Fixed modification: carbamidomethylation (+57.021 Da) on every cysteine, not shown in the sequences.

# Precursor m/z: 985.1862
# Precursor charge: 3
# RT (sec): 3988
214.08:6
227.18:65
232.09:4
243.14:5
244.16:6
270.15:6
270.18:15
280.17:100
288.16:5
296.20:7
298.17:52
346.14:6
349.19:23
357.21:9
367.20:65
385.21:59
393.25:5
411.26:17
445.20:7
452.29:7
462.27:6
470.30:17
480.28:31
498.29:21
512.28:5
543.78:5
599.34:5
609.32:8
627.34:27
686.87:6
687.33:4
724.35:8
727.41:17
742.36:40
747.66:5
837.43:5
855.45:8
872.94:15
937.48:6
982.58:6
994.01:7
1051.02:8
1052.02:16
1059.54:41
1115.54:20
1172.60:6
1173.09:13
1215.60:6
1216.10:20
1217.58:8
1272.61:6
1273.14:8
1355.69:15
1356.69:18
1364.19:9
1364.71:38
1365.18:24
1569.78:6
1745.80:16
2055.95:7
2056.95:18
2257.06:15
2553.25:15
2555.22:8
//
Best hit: IIPSLSLEDLEYAHGFGEVRPQVLDR [highly likely, 90%]
Calculated monoisotopic mass: 2952.5345 Da
Mass error: +0.8 ppm
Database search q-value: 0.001
Protein: Malate:quinone oxidoreductase (mqo, O24913)
Residues: 359-384
Order taken from the database: P3-S4, S6-L7, D9-H14, G15-E18, V19-R20, P21-R26
Annotation: y(6) = 727.41, y(8) = 982.58, y(12)++ = 686.87, y(18)++ = 1051.02, y(19)++ = 1115.54, y(21)++ = 1215.60, y(24)++ = 1364.19, b(2) = 227.18, b(4) = 411.26, y(4)-NH3++ = 243.14, b(4)-H2O = 393.25, b(12)-H2O = 1355.69, int SLS-H2O = 270.15, int IPS-H2O = 280.17, int SLS = 288.16, int IPS = 298.17, int PSLS = 385.21, int SLED = 445.20, int PSLSL = 498.29, int PSLSLE = 627.34, b(12)-H2O isotope = 1356.69

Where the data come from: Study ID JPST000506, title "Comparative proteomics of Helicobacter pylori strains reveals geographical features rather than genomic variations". The sample: organism: Helicobacter pylori. Proteolysis: trypsin.